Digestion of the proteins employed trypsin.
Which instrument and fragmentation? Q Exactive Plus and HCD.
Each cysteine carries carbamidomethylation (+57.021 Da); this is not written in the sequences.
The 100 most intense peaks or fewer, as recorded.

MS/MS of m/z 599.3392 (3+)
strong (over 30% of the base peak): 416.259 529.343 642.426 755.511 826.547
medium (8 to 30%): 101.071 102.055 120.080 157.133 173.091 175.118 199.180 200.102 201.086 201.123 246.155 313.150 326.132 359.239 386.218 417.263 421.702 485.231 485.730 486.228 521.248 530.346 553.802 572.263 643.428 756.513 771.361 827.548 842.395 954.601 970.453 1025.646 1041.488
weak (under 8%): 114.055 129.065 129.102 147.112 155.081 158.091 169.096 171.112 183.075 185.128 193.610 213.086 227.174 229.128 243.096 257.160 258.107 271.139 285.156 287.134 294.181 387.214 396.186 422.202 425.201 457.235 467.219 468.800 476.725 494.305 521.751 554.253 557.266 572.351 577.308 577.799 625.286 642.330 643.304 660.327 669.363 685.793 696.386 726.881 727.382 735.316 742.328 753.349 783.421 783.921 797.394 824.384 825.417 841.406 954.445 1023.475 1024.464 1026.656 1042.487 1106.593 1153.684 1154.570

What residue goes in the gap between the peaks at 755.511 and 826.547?
Subtraction gives 71.036, which matches the residue mass of alanine (A) (71.037).

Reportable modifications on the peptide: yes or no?
No, none.

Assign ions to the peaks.
101.071 (imm(Q)), 102.055 (imm(E)), 157.133 (internal AI-CO), 158.091 (y1-NH3), 171.112 (internal GL), 173.091 (a2), 175.118 (y1), 183.075 (b2-H2O), 185.128 (internal AI), 199.180 (internal IL-CO), 200.102 (internal AQ), 201.086 (b2), 201.123 (internal LS), 227.174 (internal IL), 229.128 (y2-NH3), 246.155 (y2), 258.107 (b3), 271.139 (internal AQA), 285.156 (internal GGGL), 287.134 (internal SAQ), 359.239 (y3), 416.259 (y4), 417.263 (y4 isotope), 457.235 (a6), 467.219 (b6-H2O), 485.231 (b6), 529.343 (y5), 530.346 (y5 isotope), 554.253 (b7-H2O), 572.263 (b7), 625.286 (b8-H2O), 642.426 (y6), 643.304 (b8), 643.428 (y6 isotope), 753.349 (b9-H2O), 755.511 (y7), 756.513 (y7 isotope), 771.361 (b9), 824.384 (b10-H2O), 826.547 (y8), 827.548 (y8 isotope), 842.395 (b10), 954.601 (y9), 970.453 (b11), 1023.475 (b12-H2O), 1024.464 (b12-NH3), 1025.646 (y10), 1026.656 (y10 isotope), 1041.488 (b12), 1042.487 (b12 isotope), 1154.570 (b13)

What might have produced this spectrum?
AEGGGLSAQAQAILLGIAR, very strong

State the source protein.
Small ribosomal subunit protein uS9c (AXG93_4012s1340, A0A176VLC2), residues 162 to 180.

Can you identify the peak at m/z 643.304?
Peak m/z 643.304 -> b8: the first 8 residues (AEGGGLSA), charge 1+.

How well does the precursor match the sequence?
Calc. m/z 599.3390, error +0.3 ppm.